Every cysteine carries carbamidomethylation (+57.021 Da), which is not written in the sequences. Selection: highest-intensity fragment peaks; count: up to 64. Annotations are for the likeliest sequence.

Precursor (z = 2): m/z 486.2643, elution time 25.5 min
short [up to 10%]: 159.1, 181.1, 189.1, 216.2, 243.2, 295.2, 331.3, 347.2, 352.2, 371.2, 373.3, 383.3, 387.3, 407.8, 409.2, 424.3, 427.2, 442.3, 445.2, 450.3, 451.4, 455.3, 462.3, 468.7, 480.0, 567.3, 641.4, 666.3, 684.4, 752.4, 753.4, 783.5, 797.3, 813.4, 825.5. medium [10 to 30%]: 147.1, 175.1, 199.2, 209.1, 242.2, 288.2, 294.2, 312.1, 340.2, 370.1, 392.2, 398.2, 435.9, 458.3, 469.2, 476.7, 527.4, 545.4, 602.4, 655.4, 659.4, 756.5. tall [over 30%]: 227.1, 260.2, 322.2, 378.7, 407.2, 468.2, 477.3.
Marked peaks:
175.1: y1
288.2: y2
387.3: y3
458.3: y4
545.4: y5
602.4: y6
659.4: y7
756.5: y8
378.7: y8(2+)
813.4: y9
407.2: y9(2+)
435.9: y10(2+)
159.1: b2
216.2: b3
370.1: b5
427.2: b6
684.4: b9
797.3: b10
527.4: y5-H2O
641.4: y7-H2O
352.2: b5-H2O
409.2: b6-H2O
567.3: b8-H2O
666.3: b9-H2O
477.3: precursor-H2O(2+)
Peptide call: TGGPGGSAVIR, near certain, 99%
Monoisotopic mass: 970.5196 Da
Intensity explained: 46%
Bonds covered: 10 of 10
From protein: Alpha-galactosidase (AB1Y20_019588, A0AB34JRG3)
Position in protein: 378-388
Species: Prymnesium parvum
Precursor neutral mass: 970.514 Da
Order not shown by the fragments: none

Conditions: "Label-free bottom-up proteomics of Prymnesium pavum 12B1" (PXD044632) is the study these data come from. The sample material stems from Prymnesium parvum. Lyophilized cells lysed in urea/SDS buffer, sonicated, reduced (DTT), alkylated (IAA), trypsin digested; nanoLC C18 (150 mm) 183-min gradient, Orbitrap Fusion positive mode, data-dependent HCD with ion-trap MS2. Sample details: strain: 12B1; material: lyophilized cell pellet; extract: tryptic peptides (urea/SDS lysate). The digestion used trypsin. Fragmentation was carried out by CID, with Orbitrap Fusion as the instrument. Low-resolution MS/MS; allow 0.5 m/z on fragment masses.